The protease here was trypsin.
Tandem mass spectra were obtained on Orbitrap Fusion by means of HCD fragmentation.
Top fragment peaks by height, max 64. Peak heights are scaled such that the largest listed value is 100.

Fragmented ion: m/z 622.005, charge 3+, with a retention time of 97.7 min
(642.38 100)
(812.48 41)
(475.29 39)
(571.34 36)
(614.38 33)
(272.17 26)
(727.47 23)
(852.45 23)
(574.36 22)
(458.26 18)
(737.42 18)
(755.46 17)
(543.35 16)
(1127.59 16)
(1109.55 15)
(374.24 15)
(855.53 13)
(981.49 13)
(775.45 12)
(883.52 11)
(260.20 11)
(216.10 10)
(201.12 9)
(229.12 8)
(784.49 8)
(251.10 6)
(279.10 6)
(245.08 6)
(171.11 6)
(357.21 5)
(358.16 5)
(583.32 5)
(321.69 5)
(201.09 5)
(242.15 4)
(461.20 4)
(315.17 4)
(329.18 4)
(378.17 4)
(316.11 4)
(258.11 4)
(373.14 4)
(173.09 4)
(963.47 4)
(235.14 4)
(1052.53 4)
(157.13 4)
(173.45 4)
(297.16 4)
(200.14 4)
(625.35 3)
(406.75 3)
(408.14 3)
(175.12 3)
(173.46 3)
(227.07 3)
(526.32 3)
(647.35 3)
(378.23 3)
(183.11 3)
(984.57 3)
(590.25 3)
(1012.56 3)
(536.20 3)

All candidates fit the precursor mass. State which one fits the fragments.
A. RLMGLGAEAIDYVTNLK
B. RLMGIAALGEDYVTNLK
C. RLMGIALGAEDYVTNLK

Candidate C, RLMGIALGAEDYVTNLK. b and y ions matched: 11 for A, 16 for B and 21 for C.

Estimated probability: 0.99
Matched peaks: int. GI at 171.11, int. AE-CO at 173.09, int. AE at 201.09, b3²⁺ at 201.12, int. TN at 216.10, int. ED-H2O at 227.07, int. GIA at 242.15, int. ED at 245.08, int. DY-CO at 251.10, int. GAE at 258.11, y2 at 260.20, int. DY at 279.10, int. VTN-H2O at 297.16, int. VTN at 315.17, int. AED at 316.11, b6²⁺ at 321.69, int. TNL at 329.18, y3-NH3 at 357.21, int. GAED at 373.14, y3 at 374.24, int. DYV at 378.17, b7²⁺ at 378.23, b8²⁺ at 406.75, int. EDY at 408.14, b4 at 458.26, y4 at 475.29, a5 at 543.35, b5 at 571.34, y5 at 574.36, a6 at 614.38, b6-NH3 at 625.35, b6 at 642.38, a7 at 727.47, y6 at 737.42, b7 at 755.46, a8 at 784.49, b8 at 812.48, y7 at 852.45, a9 at 855.53, b9 at 883.52, y8-H2O at 963.47, y8 at 981.49, a10 at 984.57, b10 at 1012.56, y9 at 1052.53, y10 at 1109.55, b11 at 1127.59